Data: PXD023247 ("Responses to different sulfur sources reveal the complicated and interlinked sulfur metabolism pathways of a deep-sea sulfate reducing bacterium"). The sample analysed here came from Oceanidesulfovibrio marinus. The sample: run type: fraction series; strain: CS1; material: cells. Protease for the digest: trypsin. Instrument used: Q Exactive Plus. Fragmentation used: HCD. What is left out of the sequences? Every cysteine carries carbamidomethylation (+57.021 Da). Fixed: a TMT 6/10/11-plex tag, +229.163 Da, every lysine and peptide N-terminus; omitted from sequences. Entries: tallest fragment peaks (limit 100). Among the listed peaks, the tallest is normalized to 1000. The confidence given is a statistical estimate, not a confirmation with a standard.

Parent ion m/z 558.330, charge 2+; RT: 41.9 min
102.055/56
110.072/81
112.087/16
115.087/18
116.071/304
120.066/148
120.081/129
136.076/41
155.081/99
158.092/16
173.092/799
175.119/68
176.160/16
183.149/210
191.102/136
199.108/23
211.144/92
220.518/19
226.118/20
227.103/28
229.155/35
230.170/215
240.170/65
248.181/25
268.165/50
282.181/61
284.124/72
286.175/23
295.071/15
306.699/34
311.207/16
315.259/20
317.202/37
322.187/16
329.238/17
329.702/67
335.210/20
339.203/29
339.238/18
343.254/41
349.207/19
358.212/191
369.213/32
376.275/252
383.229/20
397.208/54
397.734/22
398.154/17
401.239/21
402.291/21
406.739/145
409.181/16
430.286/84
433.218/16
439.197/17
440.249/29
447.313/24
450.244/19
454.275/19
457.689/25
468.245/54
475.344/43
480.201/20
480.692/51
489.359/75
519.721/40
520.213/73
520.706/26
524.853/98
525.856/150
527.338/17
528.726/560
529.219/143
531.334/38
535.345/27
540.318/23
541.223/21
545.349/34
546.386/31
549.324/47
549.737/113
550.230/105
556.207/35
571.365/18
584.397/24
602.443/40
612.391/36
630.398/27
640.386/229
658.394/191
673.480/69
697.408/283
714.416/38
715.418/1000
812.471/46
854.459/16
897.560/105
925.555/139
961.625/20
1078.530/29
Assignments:
120.066: y1
191.102: y2
401.239: y4
317.202: b1
430.286: b2
658.394: b4
715.418: b5
812.471: b6
925.555: b7
102.055: y1-H2O
173.092: y2-H2O
286.175: y3-H2O
383.229: y4-H2O
440.249: y5-H2O
640.386: b4-H2O
697.408: b5-H2O
402.291: a2
531.334: a3
630.398: a4
897.560: a7
549.324: precursor-H2O^2
155.081: int(GP)
183.149: int(PL-CO)
211.144: int(PL)
268.165: int(GPL)
282.181: int(PLA)
339.203: int(GPLA)
230.170: cleaved tag
First choice: SIEVGPLAT
Certainty: 0.99
Chemical formula: C47[13C]4H87N10[15N]O16; Share of listed intensity explained: 51%; Source protein: Periplasmic [NiFe] hydrogenase large subunit (DQK91_07035, A0A6P1ZIP9); Protein positions: 369-377; Organism: Oceanidesulfovibrio marinus; Precursor neutral mass: 1114.645 Da; Specificity: one end was not made by the enzyme